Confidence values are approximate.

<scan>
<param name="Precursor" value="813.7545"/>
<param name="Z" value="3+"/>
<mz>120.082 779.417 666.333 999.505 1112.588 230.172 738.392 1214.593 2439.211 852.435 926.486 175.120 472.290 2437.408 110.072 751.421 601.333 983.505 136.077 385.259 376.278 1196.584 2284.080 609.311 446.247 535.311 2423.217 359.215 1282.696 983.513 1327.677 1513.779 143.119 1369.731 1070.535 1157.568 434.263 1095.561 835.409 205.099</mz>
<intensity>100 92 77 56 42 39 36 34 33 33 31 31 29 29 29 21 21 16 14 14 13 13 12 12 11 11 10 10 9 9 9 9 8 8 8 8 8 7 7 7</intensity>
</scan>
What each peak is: 175.12 -> y1+, 385.26 -> y3+, 472.29 -> y4+, 601.33 -> y5+, 738.39 -> y6+, 852.44 -> y7+, 999.51 -> y8+, 1112.59 -> y9+, 1282.70 -> y11+, 1369.73 -> y12+, 1513.78 -> y14+, 359.22 -> b1+, 446.25 -> b2+, 609.31 -> b3+, 666.33 -> b4+, 779.42 -> b5+, 926.49 -> b6+, 983.51 -> b7+, 1070.54 -> b8+, 1157.57 -> b9+, 1214.59 -> b10+, 1327.68 -> b11+, 835.41 -> y7-NH3+, 1095.56 -> y9-NH3+, 1196.58 -> b10-H2O+, 751.42 -> a5+, 205.10 -> internal FG, 110.07 -> H immonium, 120.08 -> F immonium, 136.08 -> Y immonium, 230.17 -> cleaved tag
Suggested sequence: [TMT6plex]-ESYGIFGSSGILFNHESPLR
How sure: high
Modified residues: a TMT 6/10/11-plex tag on the N-terminus; Mass error: -0.7 ppm; Explained intensity: 86%; Cleavages seen: 18 of 19; From protein: GDP-mannose 4,6-dehydratase (gmd, Q0K7P5); Order not fixed by the main ion series: P18-L19

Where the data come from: organism=Cupriavidus necator H16. Proteolytic enzyme: trypsin. These spectra were measured on Q Exactive. Fragment m/z values are singly charged equivalents where a charge could be assigned, and as recorded otherwise.